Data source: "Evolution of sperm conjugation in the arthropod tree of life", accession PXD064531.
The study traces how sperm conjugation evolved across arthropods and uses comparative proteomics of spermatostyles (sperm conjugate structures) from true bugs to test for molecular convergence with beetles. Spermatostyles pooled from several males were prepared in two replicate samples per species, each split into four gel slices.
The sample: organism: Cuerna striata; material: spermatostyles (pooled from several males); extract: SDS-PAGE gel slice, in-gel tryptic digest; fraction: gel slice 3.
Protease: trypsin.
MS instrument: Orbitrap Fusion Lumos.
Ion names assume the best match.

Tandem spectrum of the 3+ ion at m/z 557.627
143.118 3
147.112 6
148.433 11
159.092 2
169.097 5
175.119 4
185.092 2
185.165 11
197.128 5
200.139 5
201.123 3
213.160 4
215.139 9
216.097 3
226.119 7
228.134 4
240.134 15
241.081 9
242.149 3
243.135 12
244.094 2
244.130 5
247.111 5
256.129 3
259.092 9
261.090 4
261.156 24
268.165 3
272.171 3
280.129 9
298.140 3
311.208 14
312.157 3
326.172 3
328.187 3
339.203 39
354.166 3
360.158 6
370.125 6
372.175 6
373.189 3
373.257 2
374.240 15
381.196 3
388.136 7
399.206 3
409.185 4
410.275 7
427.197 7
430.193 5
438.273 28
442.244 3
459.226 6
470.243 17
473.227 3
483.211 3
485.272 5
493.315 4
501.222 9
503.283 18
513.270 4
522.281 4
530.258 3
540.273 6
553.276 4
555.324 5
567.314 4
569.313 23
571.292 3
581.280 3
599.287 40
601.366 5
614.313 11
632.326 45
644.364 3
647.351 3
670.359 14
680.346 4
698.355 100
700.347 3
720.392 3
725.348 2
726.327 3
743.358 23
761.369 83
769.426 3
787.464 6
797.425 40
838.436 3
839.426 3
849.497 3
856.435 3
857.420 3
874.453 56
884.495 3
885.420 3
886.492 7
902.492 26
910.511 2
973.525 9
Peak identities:
147.112 → y1 +K
261.156 → y2 +N
374.240 → y3 +L
503.283 → y4 +E
632.326 → y5 +E
761.369 → y6 +E
874.453 → y7 +L
973.525 → y8 +V
197.128 → b2 +VP
268.165 → b3 +A
339.203 → b4 +A
438.273 → b5 +V
569.313 → b6 +M
698.355 → b7 +E
797.425 → b8 +V
910.511 → b9 +L
244.130 → y2-NH3
485.272 → y4-H2O
614.313 → y5-H2O
743.358 → y6-H2O
856.435 → y7-H2O
857.420 → y7-NH3
680.346 → b7-H2O
311.208 → a4
410.275 → a5
670.359 → a7
769.426 → a8
169.097 → PA internal
185.165 → VL-CO internal
200.139 → LN-CO internal
213.160 → VL internal
215.139 → LE-CO internal
228.134 → LN internal
240.134 → PAA internal
241.081 → EE-H2O internal
242.149 → AAV internal
243.135 → LE internal
259.092 → EE internal
261.090 → ME internal
354.166 → LEE-H2O internal
360.158 → VME internal
370.125 → EEE-H2O internal
372.175 → LEE internal
373.189 → AAVM internal
388.136 → EEE internal
459.226 → VMEV internal
470.243 → PAAVM internal
501.222 → LEEE internal
599.287 → PAAVME internal
Proposed sequence: VPAAVMEVLEEELNK (0.99)
Chemical formula: C73H123N17O25S
Calculated mass: 1669.8597 Da
Explained intensity: 78%
Residues whose order the peaks leave open: V1-P2